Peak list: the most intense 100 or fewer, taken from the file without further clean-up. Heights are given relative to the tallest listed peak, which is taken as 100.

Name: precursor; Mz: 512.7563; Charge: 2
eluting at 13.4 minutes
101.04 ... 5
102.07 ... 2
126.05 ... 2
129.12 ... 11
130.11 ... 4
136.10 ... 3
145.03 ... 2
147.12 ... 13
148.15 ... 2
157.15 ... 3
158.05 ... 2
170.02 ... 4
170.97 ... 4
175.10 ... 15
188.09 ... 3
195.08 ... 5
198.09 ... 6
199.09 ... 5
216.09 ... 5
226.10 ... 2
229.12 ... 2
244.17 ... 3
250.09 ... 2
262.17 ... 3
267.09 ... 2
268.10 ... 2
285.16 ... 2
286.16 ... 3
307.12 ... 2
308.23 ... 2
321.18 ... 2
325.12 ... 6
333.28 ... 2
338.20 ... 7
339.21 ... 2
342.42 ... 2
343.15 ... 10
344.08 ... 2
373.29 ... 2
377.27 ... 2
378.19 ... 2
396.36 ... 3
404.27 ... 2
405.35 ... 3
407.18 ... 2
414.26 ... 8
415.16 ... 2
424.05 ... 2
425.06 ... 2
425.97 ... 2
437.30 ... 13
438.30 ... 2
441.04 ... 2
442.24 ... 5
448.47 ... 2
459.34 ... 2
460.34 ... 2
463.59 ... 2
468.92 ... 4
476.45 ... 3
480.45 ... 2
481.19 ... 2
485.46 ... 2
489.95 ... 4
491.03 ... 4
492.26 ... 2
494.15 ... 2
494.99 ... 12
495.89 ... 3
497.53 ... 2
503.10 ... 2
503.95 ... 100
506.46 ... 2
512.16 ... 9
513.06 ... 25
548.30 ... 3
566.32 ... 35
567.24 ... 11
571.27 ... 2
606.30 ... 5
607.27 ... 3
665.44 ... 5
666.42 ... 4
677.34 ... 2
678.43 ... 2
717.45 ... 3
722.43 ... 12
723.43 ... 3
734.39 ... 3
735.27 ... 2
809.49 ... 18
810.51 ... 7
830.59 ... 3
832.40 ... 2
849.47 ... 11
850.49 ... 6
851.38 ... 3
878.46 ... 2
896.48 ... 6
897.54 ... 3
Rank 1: QSSGVEVYR
Certainty: 99%
Close rivals: n/a
Formula: C43H69N13O16 | Precursor mass error: -0.5 ppm | Intensity explained: 53% | Protein match: Peptidase S74 domain-containing protein (Ccel_1519, B8I245) | Species: Ruminiclostridium cellulolyticum
Peak annotations:
a1: 101.04
imm(Y): 136.10
y1-H2O: 157.15
y1: 175.10
a2: 188.09
b2-H2O: 198.09
b2: 216.09
b3-NH3: 286.16
y2-NH3: 321.18
y2: 338.20
b4-NH3: 343.15
y3: 437.30
y3 isotope: 438.30
b5-NH3: 442.24
prec-H2O++: 503.95
y4-H2O: 548.30
y4: 566.32
y4 isotope: 567.24
b6-NH3: 571.27
y5: 665.44
y6: 722.43
y6 isotope: 723.43
y7: 809.49
y7 isotope: 810.51
y8: 896.48
y8 isotope: 897.54

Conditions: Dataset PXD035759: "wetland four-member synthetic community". Sample details: organism: Ruminiclostridium cellulolyticum + Desulfovibrio vulgaris + Methanospirillum hungatei + Methanosaeta concilii; strain: H10 + Hildenborough + JF-1 + GP6; material: cells (quad-culture cell pellet); medium: modified VM medium with 10 g/L cellulose. Protease used: trypsin. Note that the data were acquired on LTQ Orbitrap Elite with HCD fragmentation. Fragments were measured at unit resolution, so match them within 0.5 m/z.